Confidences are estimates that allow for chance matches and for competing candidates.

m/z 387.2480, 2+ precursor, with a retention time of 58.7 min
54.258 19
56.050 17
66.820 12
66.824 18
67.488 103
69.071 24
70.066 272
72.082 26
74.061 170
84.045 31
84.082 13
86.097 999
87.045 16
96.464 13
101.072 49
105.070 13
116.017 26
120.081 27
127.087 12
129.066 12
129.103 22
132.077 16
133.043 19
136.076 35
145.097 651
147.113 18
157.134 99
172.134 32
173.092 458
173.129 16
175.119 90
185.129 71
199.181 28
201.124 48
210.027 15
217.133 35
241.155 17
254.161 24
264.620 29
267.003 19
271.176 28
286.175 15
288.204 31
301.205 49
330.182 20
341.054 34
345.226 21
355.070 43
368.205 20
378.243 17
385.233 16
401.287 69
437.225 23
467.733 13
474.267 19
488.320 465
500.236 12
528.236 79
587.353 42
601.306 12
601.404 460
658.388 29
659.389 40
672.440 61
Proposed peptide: TAISILR, moderate, 80%; else TALSILR, very low, 20%
Precursor neutral mass: 772.481 Da
Marked peaks for the leading candidate: 175.12 (y1) | 288.20 (y2) | 401.29 (y3) | 488.32 (y4) | 601.40 (y5) | 301.21 (y5^2) | 672.44 (y6) | 173.09 (b2) | 286.18 (b3) | 271.18 (y2-NH3) | 74.06 (a1) | 145.10 (a2) | 378.24 (prec-H2O^2) | 157.13 (int. AI-CO) | 173.13 (int. IS-CO) | 185.13 (int. AI) | 201.12 (int. IS) | 86.10 (imm(L/I))

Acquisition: Organisms in this study: Caenorhabditis briggsae and Pristionchus pacificus. Experimental condition: material: whole animals (gravid adults); genotype: wild type; treatment: IgG control (rabbit IgG); time: adult; extract: immunoprecipitation. enzyme=trypsin. The fragmentation method was HCD, and the measurements were made on Q Exactive Plus.